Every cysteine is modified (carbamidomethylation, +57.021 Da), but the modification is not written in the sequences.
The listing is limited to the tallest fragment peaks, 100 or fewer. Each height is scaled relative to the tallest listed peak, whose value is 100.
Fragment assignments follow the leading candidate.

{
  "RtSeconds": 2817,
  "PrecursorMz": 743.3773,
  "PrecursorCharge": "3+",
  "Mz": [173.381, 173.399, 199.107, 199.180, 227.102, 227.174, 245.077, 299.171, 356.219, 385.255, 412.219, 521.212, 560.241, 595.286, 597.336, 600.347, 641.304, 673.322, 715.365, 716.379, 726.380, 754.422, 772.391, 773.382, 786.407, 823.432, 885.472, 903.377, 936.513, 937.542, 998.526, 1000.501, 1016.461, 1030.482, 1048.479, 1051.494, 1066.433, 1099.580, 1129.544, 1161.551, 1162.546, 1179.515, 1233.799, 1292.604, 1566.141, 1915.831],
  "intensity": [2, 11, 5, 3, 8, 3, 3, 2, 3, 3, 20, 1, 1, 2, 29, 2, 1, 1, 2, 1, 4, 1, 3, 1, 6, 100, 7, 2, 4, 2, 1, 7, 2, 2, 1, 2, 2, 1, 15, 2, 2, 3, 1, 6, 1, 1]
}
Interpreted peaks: 385.26 y3+; 597.34 y5+; 299.17 y5++; 726.38 y6+; 823.43 y7+; 412.22 y7++; 936.51 y8+; 1099.58 y9+; 227.17 b2+; 356.22 b3+; 600.35 b5+; 715.37 b6+; 786.41 b7+; 885.47 b8+; 1000.50 b9+; 1129.54 b10+; 1292.60 b11+; 199.18 a2+; 199.11 internal-PE-CO; 227.10 internal-PE; 245.08 internal-DE; 595.29 internal-PEPDR
Matches:
1) IIELMDAVDEYIPEPDRPL (very high)
PTMs: none | Theoretical neutral mass: 2227.1082 Da | Explained intensity: 83% | Cleavages seen: 13 of 18 | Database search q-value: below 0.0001 | Protein match: Elongation factor Tu (tuf, A0A0D8FWX0) | Protein's organism: Ferrimicrobium acidiphilum | Specificity: one end was not made by the enzyme

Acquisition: In terms of species, the sample is from Ferrimicrobium acidiphilum DSM 19497. The sample: run type: fraction series; strain: DSM 19497; material: cells; fraction: basic reverse phase fraction 10. Proteins were proteolysed with trypsin. Note that the data were acquired on Orbitrap Fusion with HCD fragmentation.